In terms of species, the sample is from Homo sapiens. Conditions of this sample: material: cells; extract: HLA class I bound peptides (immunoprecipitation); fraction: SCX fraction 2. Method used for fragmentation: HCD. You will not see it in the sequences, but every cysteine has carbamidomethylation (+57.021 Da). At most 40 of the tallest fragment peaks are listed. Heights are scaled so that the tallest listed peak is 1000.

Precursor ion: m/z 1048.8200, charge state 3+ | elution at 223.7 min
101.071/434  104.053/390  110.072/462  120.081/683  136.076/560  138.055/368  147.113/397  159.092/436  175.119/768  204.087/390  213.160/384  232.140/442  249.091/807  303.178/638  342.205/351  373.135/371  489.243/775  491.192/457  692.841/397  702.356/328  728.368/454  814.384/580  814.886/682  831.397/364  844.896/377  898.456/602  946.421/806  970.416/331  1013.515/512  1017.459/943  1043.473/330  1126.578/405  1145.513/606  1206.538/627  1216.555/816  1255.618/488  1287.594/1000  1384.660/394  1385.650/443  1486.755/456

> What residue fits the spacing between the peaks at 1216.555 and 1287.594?
A gap of 71.039 fits alanine (A), residue mass 71.037.

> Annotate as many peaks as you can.
1287.594,y13
1017.459,y10
1216.555,y12
946.421,y9
489.243,y5
175.119,y1
120.081,Imm-F
814.886,b15++ iso1
303.178,y3
1145.513,y11
814.384,b15++
1013.515,b9
1255.618,b11
110.072,Imm-H
728.368,b13++
232.140,y2
101.071,Imm-Q
1126.578,b10
692.841,b12++
1384.660,b12
104.053,Imm-M
373.135,internal EAGD
831.397,y8
342.205,internal LLD
702.356,y7

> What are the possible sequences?
NFSVSHLLDLEEAGDMVAAQADENVGEAGR (confident)

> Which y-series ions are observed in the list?
y1, y2, y3, y5, y7, y8, y9, y10, y11, y12 and y13.

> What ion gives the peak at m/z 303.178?
m/z: 303.178 | Ion: y3 | Description: the last 3 residues (AGR), charge 1+

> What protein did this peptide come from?
Paired mesoderm homeobox protein 1 (PRRX1, P54821), residues 33 to 62.

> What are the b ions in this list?
b9, b10, b11, b12, b13 and b15.